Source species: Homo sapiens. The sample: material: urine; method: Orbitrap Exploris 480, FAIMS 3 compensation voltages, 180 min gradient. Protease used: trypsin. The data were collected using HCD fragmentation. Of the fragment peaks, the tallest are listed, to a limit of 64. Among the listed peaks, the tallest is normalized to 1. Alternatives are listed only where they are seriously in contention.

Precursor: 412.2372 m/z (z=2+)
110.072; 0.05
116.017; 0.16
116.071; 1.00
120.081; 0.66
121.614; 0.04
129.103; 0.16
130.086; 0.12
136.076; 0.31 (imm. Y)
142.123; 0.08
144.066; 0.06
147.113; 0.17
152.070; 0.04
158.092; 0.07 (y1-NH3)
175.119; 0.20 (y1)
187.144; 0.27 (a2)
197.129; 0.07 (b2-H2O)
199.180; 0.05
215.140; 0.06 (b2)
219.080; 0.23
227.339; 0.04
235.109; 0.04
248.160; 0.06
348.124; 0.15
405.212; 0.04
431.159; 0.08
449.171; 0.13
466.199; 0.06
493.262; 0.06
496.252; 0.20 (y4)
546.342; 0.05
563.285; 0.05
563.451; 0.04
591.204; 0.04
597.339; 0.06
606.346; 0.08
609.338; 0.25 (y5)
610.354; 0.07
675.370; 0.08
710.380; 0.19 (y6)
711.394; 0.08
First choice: ITITGYR
Estimated probability: 0.75
Alternative assignments: none
Observed mass: 822.460 Da